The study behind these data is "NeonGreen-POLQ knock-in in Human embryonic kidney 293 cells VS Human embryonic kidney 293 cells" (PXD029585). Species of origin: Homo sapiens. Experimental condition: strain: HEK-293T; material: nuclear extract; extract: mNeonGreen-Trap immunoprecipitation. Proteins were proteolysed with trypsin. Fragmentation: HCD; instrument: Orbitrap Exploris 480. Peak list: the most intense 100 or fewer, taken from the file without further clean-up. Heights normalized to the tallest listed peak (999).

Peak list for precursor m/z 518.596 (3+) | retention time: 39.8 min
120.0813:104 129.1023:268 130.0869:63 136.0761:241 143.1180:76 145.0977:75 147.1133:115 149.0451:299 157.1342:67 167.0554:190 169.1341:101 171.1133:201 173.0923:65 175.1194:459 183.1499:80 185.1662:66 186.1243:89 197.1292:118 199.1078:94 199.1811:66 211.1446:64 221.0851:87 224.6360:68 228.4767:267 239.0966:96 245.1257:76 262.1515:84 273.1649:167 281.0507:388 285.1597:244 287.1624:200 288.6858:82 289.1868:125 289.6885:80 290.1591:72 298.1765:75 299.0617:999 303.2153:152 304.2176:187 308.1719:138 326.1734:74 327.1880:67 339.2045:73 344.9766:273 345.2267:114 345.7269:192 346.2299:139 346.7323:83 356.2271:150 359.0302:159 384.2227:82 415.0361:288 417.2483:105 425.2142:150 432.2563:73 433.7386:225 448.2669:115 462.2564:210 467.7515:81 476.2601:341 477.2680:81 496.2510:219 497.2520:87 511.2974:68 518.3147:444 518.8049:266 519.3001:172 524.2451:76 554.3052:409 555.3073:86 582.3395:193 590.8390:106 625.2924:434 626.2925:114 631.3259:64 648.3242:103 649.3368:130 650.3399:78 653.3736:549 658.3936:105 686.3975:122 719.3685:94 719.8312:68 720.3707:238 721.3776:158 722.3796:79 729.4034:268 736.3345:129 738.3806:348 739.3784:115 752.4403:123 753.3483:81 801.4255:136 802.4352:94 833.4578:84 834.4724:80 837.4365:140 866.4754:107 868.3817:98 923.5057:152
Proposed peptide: GRYVPLDQEAYSR (high)
Theoretical neutral mass: 1552.7634 Da
Protein: Long-chain fatty acid transport protein 4 (SLC27A4, Q6P1M0)
Organism: Homo sapiens
Neutral mass: 1552.766 Da
Order not fixed by the main ion series: G1-V4
Explained peaks:
175.1194  y1
625.2924  y5
476.2601  b4
136.0761  imm. Y
496.2510  y4
287.1624  b5^2
425.2142  y3
801.4255  b7
736.3345  y6-NH3
686.3975  b6
448.2669  a4
626.2925  y5 iso1
868.3817  y7
802.4352  b7 iso1
497.2520  y4 iso1
262.1515  y2
477.2680  b4 iso1
753.3483  y6
245.1257  y2-NH3